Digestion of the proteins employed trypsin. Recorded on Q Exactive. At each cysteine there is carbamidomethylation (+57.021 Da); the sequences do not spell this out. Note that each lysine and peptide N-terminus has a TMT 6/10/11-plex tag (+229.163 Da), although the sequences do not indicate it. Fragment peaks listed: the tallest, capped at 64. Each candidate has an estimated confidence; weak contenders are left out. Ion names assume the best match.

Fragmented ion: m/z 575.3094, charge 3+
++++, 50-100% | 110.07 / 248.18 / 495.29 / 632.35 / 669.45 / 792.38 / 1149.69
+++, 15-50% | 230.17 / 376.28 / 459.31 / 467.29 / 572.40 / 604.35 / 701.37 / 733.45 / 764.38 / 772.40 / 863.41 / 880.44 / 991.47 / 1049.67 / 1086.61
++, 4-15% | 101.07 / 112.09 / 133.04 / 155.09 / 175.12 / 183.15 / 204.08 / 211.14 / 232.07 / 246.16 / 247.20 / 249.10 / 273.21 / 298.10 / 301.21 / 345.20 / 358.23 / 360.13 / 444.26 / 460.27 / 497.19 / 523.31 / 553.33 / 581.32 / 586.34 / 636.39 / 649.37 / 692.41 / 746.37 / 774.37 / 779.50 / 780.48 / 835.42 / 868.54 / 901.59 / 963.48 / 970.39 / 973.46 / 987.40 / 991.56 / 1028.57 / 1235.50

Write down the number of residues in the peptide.
Peptide length = 11 residues.

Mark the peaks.
y1 +K at 376.28 | y2 +M(ox) at 523.31 | y3 +L at 636.39 | y4 +P at 733.45 | b1 +A at 301.21 | b2 +G at 358.23 | b3 +H at 495.29 | b4 +H at 632.35 | b5 +C at 792.38 | b6 +A at 863.41 | b7 +Q at 991.47 | y2-CH4SO at 459.31 | y3-CH4SO at 572.40 | y4-CH4SO at 669.45 | y6-CH4SO at 868.54 | y7-CH4SO at 1028.57 | b5-H2O at 774.37 | b7-H2O at 973.46 | a1 at 273.21 | a3 at 467.29 | a4 at 604.35 | a5 at 764.38 | a6 at 835.42 | a7 at 963.48 | int CAQ at 360.13 | int HCAQ at 497.19 | immonium Q at 101.07 | immonium H at 110.07 | immonium C(cam) at 133.04 | tag ion at 230.17

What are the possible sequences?
* AGHHCAQPLM(ox)K (firm)

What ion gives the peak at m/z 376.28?
m/z 376.28 is due to y1, that is, the last residue (K), charge 1+.

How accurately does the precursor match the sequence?
Referenced to the computed m/z of 575.3094, the error is 0.0 ppm.

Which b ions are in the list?
b1, b2, b3, b4, b5, b6 and b7.